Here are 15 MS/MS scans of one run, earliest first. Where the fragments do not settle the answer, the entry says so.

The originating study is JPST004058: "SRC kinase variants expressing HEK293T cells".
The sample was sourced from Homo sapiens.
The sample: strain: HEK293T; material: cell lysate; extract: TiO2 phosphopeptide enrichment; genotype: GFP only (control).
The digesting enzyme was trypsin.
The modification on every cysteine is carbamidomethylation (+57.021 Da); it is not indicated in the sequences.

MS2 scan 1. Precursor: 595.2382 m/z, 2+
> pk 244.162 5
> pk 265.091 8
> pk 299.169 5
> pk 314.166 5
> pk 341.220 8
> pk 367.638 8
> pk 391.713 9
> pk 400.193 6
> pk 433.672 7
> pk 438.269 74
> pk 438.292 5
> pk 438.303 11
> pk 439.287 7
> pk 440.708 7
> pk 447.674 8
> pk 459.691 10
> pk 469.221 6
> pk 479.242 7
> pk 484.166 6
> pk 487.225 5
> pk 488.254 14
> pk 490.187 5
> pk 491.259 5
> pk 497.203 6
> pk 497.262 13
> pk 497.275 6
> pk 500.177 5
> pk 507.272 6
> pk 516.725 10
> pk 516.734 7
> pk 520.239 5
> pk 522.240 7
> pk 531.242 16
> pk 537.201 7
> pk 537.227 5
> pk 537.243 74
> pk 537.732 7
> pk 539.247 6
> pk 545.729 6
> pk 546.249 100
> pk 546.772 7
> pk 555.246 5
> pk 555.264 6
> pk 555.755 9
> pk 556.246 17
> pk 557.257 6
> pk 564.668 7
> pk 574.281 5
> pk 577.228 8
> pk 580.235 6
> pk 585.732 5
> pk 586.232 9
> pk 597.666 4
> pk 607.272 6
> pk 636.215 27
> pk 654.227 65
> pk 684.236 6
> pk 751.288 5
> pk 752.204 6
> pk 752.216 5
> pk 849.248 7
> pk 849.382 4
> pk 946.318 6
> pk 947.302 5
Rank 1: SRSS(+79.97)SS(+79.97)PPPK [0.40]; SRS(+79.97)SSS(+79.97)PPPK [0.25]; S(+79.97)RSSSS(+79.97)PPPK [0.20]; SRSSS(+79.97)S(+79.97)PPPK [0.10]
The doubt is over which residue is modified.
Fragment ions (top candidate): 244.16: y2 | 341.22: y3 | 438.27: y4 | 752.20: b6 | 849.25: b7 | 946.32: b8 | 400.19: b4-H3PO4 | 487.23: b5-H3PO4 | 654.23: b6-H3PO4 | 751.29: b7-H3PO4 | 546.25: precursor-H3PO4^2 | 586.23: precursor-H2O^2

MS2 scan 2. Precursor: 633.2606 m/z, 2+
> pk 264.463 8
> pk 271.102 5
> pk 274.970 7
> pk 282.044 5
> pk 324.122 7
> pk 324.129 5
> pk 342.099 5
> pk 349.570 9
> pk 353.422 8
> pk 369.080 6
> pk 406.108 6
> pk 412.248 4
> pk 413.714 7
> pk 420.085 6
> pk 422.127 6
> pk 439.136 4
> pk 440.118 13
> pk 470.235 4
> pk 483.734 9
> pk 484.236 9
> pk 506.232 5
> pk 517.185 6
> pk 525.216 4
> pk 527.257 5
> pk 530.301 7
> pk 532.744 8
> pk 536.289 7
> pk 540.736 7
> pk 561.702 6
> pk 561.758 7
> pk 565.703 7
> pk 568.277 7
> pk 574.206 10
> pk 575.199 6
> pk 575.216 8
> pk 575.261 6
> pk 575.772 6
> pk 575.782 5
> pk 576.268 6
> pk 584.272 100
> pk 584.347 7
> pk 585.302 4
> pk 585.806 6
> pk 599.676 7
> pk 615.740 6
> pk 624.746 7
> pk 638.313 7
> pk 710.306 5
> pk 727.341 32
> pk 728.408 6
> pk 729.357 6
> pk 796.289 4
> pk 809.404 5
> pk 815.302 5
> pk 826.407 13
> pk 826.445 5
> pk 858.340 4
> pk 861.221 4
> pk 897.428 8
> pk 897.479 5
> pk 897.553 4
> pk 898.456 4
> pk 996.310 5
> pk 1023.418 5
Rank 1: NSS(+79.97)AVEQDHAK [0.70]; NS(+79.97)SAVEQDHAK [0.25]
The doubt is over which residue is modified.
Fragment ions (top candidate): 470.24: y4 | 727.34: y6 | 826.41: y7 | 413.71: y7^2 | 897.43: y8 | 369.08: b3 | 440.12: b4 | 796.29: b7 | 710.31: y6-NH3 | 483.73: y9-H3PO4^2 | 527.26: y10-H3PO4^2 | 271.10: b3-H3PO4 | 584.27: precursor-H3PO4^2 | 624.75: precursor-NH3^2 | 324.13: int. DHA | 484.24: y9-H3PO4^2+i

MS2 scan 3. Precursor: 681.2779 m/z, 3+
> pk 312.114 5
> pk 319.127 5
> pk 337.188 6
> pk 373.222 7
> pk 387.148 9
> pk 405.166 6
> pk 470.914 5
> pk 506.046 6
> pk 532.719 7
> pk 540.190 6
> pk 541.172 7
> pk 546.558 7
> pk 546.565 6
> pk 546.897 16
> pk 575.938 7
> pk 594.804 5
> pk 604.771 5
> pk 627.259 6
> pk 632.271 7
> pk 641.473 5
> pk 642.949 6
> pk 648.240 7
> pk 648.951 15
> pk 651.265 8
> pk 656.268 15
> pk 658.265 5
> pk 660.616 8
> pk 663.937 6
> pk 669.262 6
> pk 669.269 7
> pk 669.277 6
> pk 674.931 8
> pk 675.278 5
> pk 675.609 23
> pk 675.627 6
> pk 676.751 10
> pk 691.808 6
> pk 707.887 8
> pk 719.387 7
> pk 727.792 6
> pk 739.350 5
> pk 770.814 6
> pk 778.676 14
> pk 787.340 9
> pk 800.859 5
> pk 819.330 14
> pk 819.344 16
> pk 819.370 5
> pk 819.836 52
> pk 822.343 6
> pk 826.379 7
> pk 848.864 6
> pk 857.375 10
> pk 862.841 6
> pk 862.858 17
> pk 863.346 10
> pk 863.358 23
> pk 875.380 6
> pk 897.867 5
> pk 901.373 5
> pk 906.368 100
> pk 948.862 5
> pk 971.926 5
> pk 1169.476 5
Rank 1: TESSPSEASQHSM(+15.99)QS(+79.97)PQK [0.75]; TESSPSEASQHS(+79.97)M(+15.99)QSPQK [0.10]
The doubt is over which residue is modified.
Fragment ions (top candidate): 627.26: y10^2 | 770.81: y13^2 | 819.33: y14^2 | 862.86: y15^2 | 906.37: y16^2 | 405.17: b4 | 787.34: y14-CH4SO^2 | 857.38: y16-H3PO4^2 | 897.87: y16-NH3^2 | 387.15: b4-H2O | 675.28: precursor-H2O^3 | 675.61: precursor-NH3^3 | 863.36: y15^2+i

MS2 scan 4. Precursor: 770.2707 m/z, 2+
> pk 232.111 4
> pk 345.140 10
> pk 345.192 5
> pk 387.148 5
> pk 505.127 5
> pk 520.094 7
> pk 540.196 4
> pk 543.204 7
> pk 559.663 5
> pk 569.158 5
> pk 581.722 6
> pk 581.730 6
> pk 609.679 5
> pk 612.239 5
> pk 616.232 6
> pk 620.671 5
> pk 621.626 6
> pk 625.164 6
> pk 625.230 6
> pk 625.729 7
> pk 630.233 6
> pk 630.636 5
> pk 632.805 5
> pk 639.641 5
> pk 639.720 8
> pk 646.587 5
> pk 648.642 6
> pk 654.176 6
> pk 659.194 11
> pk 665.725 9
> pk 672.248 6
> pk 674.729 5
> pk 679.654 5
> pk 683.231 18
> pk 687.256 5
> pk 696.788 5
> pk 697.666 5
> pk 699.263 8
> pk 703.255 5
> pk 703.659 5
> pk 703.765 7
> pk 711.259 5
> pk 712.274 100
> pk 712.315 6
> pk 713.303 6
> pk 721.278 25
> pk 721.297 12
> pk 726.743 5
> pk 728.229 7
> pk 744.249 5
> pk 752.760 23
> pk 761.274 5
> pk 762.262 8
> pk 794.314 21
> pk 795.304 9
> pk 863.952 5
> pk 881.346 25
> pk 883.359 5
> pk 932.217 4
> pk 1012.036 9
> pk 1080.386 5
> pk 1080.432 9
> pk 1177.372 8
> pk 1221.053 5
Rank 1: SSSTS(+79.97)ESGDSDNMR [0.50]; SSST(+79.97)SESGDSDNMR [0.25]; SSS(+79.97)TSESGDSDNMR [0.05]
The doubt is over which residue is modified.
Fragment ions (top candidate): 794.31: y7 | 881.35: y8 | 1177.37: y10 | 639.72: y11^2 | 683.23: y12^2 | 726.74: y13^2 | 659.19: b6 | 674.73: y12-NH3^2 | 345.14: b4-H2O | 721.28: precursor-H3PO4^2 | 761.27: precursor-H2O^2

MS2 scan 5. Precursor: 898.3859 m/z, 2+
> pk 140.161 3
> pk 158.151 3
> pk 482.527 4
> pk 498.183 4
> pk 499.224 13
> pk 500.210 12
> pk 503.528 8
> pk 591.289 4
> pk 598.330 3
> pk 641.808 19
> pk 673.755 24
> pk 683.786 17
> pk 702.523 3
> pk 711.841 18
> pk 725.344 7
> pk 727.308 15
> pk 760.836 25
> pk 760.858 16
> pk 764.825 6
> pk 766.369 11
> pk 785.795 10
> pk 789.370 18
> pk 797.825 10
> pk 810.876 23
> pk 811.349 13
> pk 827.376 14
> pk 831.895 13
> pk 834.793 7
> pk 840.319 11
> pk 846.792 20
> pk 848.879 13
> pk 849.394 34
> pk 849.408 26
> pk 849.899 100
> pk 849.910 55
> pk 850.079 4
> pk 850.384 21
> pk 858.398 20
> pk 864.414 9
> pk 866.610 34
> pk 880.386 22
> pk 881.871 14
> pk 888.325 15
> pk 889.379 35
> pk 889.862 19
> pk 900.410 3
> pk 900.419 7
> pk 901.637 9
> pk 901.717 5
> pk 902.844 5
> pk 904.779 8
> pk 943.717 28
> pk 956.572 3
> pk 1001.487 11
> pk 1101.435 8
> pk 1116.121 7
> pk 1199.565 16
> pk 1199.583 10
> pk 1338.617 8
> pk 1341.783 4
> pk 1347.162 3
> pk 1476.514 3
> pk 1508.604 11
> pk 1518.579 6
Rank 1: SSTPGS(+79.97)PTHVSSGSNASR [0.90]
Mods: phosphorylation on S6; Matched intensity: 22%; Order not fixed by the main ion series: P4-G5, P7-T8, V10-S12, G13-R18
Fragment ions: 591.29: y6 | 864.41: y9 | 1001.49: y10 | 1199.58: y12 | 683.79: y13^2 | 760.84: y15^2 | 811.35: y16^2 | 711.84: y15-H3PO4^2 | 499.22: b6-H3PO4 | 849.39: precursor-H3PO4^2 | 889.38: precursor-H2O^2 | 889.86: precursor-NH3^2

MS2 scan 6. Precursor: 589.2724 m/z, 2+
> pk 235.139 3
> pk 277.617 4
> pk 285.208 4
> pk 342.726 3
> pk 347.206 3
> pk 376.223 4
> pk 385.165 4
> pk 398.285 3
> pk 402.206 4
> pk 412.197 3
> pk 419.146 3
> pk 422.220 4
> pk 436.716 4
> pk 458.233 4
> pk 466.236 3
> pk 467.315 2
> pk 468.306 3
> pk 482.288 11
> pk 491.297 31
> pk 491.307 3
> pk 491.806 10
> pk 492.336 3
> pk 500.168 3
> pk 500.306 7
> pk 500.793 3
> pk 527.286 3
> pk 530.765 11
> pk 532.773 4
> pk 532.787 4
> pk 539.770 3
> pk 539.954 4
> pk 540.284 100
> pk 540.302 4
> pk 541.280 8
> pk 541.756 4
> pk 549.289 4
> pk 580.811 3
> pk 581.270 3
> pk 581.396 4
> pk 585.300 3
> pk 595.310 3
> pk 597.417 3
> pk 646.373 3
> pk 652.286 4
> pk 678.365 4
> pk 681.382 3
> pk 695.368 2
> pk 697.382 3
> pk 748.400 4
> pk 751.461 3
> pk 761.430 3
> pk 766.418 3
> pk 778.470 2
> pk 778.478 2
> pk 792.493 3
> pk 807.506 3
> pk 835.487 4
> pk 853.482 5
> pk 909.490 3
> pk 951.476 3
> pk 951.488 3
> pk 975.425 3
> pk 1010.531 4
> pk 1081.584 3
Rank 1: RKLS(+79.97)LS(+79.97)EGK [0.90]
Mods: phosphorylation on S4 and phosphorylation on S6; Matched intensity: 33%; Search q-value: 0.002; Order not fixed by the main ion series: R1-K2, S4-L5, S6-K9
Fragment ions: 500.17: y4 | 285.21: b2 | 398.29: b3 | 678.37: b5 | 402.21: y4-H3PO4 | 467.32: b4-H3PO4 | 540.28: precursor-H3PO4^2

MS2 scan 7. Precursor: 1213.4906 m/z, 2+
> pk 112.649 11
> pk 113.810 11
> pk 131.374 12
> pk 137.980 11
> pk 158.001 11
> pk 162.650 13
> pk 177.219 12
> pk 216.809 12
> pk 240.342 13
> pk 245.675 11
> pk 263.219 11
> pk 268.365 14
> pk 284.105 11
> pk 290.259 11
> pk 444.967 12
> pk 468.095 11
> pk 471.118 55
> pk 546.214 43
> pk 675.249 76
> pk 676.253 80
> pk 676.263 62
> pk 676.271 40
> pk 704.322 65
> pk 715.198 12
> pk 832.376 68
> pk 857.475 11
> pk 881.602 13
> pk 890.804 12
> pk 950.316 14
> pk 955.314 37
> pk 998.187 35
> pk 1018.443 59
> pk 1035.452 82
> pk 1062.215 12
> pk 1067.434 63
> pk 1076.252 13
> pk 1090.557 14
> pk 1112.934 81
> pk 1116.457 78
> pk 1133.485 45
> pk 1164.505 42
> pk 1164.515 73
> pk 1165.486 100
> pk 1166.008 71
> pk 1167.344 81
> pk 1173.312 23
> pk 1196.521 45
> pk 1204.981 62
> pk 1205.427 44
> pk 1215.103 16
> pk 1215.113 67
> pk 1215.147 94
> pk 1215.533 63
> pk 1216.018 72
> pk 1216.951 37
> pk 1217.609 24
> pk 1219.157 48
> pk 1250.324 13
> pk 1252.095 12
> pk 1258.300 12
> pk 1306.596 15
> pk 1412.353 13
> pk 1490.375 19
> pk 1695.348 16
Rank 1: SGGGTGEEPGS(+79.97)QGLNGEAGPEDSTR [0.85]
Mods: phosphorylation on S11; Matched intensity: 27%; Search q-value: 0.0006; Order not fixed by the main ion series: S1-G3, G4-E7, P9-N15, G16-E17, A18-G19, P20-R25
Fragment ions: 704.32: y6 | 832.38: y8 | 1018.44: y10 | 1112.93: y22^2 | 546.21: b7 | 675.25: b8 | 1035.45: y21-H3PO4^2 | 1196.52: b14-H3PO4 | 1164.51: precursor-H3PO4^2 | 1204.98: precursor-NH3^2

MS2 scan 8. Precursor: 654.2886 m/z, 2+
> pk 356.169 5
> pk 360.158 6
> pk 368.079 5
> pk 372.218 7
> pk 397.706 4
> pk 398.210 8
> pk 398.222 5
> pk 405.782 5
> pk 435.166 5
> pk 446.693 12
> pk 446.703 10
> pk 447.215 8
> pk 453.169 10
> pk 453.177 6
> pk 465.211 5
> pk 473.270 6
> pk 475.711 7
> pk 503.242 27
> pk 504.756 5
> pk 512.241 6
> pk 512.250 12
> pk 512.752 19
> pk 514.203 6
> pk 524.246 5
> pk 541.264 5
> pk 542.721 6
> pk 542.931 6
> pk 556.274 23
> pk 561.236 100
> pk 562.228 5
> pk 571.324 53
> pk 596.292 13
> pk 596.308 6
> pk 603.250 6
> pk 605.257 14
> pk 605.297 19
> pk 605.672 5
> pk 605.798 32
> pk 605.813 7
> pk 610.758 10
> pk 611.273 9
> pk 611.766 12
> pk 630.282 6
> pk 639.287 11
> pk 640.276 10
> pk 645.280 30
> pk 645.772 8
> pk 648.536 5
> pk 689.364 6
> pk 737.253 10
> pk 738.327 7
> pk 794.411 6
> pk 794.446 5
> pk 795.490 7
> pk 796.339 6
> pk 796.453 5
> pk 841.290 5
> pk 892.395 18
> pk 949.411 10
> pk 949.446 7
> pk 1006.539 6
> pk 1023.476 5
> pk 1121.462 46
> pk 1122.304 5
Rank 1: ELLQSS(+79.97)GDNHK [0.40]; ELLQS(+79.97)SGDNHK [0.20]
The doubt is over which residue is modified.
Fragment ions (top candidate): 398.21: y3 | 737.25: y6 | 639.29: y6-H3PO4 | 605.30: precursor-H3PO4^2 | 645.28: precursor-H2O^2 | 645.77: precursor-NH3^2

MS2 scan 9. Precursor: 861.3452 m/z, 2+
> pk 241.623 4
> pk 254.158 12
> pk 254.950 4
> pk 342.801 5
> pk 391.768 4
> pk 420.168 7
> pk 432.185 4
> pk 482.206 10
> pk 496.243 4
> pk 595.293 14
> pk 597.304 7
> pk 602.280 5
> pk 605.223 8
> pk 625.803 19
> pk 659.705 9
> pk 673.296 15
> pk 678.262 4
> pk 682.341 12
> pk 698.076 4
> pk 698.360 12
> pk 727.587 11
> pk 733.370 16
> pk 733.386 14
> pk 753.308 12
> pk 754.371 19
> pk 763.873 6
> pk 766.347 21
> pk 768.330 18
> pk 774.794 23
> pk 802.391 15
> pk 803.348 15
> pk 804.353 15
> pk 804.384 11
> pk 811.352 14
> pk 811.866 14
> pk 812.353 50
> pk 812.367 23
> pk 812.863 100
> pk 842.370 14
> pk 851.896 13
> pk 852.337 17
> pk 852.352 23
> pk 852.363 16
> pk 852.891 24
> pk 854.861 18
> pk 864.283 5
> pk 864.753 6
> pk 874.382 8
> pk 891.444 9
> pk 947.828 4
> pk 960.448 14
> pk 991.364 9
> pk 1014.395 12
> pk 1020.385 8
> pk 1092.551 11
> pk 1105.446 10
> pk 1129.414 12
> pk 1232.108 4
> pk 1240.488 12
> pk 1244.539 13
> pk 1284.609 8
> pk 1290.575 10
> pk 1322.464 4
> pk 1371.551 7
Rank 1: RPEPSSDY(+79.97)DLS(+79.97)PAK [0.55]
Fragment ions: 482.21: y4 | 595.29: y5 | 254.16: b2 | 1240.49: b10 | 1322.46: y11-NH3 | 774.79: y13-NH3^2 | 812.35: precursor-H3PO4^2 | 852.34: precursor-H2O^2

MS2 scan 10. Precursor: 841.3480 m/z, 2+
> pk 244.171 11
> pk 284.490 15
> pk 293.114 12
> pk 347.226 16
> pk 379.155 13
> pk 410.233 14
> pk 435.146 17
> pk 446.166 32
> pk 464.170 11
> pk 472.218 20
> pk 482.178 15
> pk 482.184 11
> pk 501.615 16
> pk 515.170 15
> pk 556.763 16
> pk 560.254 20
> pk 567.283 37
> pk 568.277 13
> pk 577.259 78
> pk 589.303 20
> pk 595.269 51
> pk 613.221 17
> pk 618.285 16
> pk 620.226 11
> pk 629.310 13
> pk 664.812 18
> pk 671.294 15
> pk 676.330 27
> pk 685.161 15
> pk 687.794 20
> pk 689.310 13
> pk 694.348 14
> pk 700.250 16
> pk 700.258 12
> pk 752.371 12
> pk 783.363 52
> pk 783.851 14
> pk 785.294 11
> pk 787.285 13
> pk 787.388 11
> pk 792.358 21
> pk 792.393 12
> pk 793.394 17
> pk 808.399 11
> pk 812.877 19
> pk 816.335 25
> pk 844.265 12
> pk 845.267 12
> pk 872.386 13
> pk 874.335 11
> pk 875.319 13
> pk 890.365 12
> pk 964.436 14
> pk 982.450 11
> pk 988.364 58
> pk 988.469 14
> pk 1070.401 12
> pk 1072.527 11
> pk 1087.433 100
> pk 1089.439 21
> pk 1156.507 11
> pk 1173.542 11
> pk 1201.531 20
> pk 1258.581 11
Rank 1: GSYSSIVNSSSSS(+79.97)DPK [0.60]; GSYSSIVNSSSS(+79.97)SDPK [0.30]
The doubt is over which residue is modified.
Fragment ions (top candidate): 613.22: y5 | 700.26: y6 | 787.29: y7 | 874.34: y8 | 988.36: y9 | 1087.43: y10 | 687.79: y13^2 | 482.18: b5 | 595.27: b6 | 694.35: b7 | 808.40: b8 | 982.45: b10 | 1156.51: b12 | 689.31: y7-H3PO4 | 1070.40: y10-NH3 | 464.17: b5-H2O | 577.26: b6-H2O | 676.33: b7-H2O | 964.44: b10-H2O | 567.28: a6 | 792.36: precursor-H3PO4^2

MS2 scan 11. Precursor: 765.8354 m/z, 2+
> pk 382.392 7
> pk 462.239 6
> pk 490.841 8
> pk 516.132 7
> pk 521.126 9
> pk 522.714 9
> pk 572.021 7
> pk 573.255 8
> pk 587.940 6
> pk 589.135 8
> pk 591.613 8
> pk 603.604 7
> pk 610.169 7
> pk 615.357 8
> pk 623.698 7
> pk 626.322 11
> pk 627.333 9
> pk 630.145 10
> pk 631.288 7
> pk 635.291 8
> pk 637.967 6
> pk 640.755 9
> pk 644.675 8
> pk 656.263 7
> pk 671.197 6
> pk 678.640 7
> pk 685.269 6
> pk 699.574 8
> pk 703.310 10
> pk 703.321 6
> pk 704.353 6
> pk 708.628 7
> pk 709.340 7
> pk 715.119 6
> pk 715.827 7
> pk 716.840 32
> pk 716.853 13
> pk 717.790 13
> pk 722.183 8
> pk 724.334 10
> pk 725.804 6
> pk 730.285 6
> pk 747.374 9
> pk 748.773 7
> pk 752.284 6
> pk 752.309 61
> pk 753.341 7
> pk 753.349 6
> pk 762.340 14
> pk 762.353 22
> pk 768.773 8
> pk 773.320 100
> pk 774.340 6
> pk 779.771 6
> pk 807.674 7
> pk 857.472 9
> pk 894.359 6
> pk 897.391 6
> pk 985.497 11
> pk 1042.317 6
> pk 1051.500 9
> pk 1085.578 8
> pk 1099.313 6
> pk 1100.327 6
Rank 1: NKAS(+79.97)PQSEFMPSK [0.40]; NKASPQS(+79.97)EFMPSK [0.15]
The doubt is over which residue is modified.
Fragment ions (top candidate): 462.24: y4 | 640.76: b11-NH3^2 | 716.85: precursor-H3PO4^2

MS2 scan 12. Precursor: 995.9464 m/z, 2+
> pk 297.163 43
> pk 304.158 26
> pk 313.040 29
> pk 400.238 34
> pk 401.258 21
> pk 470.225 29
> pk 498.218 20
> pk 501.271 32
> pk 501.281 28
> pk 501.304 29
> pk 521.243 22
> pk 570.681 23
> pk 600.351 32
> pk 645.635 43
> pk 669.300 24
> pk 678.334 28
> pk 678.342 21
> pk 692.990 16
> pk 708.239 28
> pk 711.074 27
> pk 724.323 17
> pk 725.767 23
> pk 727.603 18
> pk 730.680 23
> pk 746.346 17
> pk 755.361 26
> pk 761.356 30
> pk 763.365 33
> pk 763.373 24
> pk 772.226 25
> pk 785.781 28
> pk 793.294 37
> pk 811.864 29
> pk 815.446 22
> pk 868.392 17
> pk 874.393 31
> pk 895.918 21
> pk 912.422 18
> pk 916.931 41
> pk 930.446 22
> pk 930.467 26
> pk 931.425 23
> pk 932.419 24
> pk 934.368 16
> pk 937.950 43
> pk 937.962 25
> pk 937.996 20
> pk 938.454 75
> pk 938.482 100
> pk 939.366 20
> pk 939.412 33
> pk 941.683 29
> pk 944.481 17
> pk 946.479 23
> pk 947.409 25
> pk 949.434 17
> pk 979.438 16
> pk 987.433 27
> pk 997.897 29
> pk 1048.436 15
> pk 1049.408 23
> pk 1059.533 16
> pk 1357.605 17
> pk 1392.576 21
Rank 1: (-17.03)-QGSITS(+79.97)PQANEQSVTPQR [0.85]
Mods: cyclisation to pyroglutamate on the N-terminus and phosphorylation on S6; Matched intensity: 17%; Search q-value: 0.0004; Order not fixed by the main ion series: Q1-S3, S6-N10, Q12-S13, P16-R18
Fragment ions: 400.24: y3 | 501.28: y4 | 600.35: y5 | 815.45: y7 | 944.48: y8 | 811.86: y14^2 | 868.39: y15^2 | 470.23: b5 | 521.24: y9-NH3^2 | 931.43: y17-H2O^2 | 949.43: b10-H3PO4 | 987.43: precursor-NH3^2

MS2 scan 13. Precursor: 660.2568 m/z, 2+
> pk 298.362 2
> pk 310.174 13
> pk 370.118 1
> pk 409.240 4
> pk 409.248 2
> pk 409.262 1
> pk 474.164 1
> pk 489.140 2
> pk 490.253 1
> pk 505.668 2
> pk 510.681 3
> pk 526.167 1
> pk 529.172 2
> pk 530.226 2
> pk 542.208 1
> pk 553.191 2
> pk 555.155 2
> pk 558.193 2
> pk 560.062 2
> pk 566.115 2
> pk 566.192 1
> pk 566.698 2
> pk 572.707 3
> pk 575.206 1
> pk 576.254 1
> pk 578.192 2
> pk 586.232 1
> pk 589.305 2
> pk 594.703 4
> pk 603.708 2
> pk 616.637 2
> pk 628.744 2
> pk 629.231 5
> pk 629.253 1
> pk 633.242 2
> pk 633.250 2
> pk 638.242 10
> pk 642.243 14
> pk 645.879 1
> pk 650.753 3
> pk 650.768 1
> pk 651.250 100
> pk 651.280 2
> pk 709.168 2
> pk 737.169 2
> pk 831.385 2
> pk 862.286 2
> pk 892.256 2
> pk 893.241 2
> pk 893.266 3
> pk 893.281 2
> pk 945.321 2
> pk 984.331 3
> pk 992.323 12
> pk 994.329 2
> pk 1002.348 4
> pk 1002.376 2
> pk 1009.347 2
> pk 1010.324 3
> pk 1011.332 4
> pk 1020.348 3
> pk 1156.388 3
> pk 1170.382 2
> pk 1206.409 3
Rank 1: LGEGS(+79.97)Y(+79.97)GSVYK [0.60]; LGEGSY(+79.97)GS(+79.97)VYK [0.15]; LGEGS(+79.97)YGS(+79.97)VYK [0.10]
The doubt is over which residue is modified.
Fragment ions (top candidate): 310.17: y2 | 409.25: y3 | 1020.35: y8 | 510.68: y8^2 | 575.21: y9^2 | 1206.41: y10 | 603.71: y10^2 | 1010.32: b9 | 945.32: y7-H2O | 1002.35: y8-H2O | 566.19: y9-H2O^2 | 594.70: y10-H2O^2 | 893.24: b8-H2O | 992.32: b9-H2O | 651.25: precursor-H2O^2 | 1011.33: b9+i

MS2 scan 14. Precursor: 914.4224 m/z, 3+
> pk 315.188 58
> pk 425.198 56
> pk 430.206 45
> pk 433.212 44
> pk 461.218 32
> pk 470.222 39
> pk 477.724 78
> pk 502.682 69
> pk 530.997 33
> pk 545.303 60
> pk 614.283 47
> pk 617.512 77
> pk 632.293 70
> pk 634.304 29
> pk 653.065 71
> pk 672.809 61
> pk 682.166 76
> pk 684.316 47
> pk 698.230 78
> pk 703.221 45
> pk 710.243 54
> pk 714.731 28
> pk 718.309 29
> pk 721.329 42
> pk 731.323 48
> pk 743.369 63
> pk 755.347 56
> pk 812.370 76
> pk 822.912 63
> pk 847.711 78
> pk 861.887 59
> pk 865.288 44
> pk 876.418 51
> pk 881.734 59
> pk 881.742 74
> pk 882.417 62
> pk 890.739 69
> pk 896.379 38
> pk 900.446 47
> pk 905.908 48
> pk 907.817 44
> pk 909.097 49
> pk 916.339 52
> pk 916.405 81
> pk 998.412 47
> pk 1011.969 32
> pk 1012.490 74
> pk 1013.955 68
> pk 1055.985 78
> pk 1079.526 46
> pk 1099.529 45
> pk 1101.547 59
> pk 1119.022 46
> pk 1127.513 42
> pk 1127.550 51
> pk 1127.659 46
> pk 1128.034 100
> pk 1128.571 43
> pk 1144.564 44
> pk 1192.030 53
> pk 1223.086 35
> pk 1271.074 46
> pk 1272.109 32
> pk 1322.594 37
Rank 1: VTGTEGSSSTLVDYTSTSSTGGS(+79.97)PVRK [0.30]; VTGTEGSSSTLVDY(+79.97)TSTSSTGGSPVRK [0.10]; VTGTEGSSSTLVDYTSTSS(+79.97)TGGSPVRK [0.05]
The doubt is over which residue is modified.
Fragment ions (top candidate): 672.81: y13^2 | 1011.97: y19^2 | 1127.51: y22^2 | 1192.03: y23^2 | 1271.07: y25^2 | 847.71: y25^3 | 632.29: b7 | 470.22: b5-H2O | 614.28: b7-H2O | 1101.55: b12-H2O

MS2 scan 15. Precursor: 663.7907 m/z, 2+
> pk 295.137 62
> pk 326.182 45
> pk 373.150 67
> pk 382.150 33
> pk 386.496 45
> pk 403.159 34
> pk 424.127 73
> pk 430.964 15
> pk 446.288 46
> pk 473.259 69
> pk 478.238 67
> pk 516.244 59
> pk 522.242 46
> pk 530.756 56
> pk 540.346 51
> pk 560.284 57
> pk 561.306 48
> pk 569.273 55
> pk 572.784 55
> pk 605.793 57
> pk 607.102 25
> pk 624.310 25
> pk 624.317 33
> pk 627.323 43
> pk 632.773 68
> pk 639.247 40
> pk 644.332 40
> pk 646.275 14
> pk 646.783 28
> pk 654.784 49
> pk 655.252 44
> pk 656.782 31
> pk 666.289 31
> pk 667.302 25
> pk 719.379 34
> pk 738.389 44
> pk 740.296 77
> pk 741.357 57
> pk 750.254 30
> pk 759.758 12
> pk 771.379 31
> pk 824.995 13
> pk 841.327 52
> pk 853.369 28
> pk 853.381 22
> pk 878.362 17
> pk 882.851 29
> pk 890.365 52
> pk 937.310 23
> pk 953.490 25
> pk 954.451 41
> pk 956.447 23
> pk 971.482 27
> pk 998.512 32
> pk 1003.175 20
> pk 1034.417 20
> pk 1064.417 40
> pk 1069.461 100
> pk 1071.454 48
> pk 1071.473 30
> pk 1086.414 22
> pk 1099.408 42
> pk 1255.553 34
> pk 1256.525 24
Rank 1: AWDTLTS(+79.97)PNNK [0.98]
Mods: phosphorylation on S7; Matched intensity: 17%; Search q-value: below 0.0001; Order not fixed by the main ion series: A1-W2, S7-K11
Fragment ions: 639.25: y5 | 740.30: y6 | 853.38: y7 | 1069.46: y9 | 373.15: b3 | 971.48: y9-H3PO4 | 569.27: b5-H2O | 654.78: precursor-H2O^2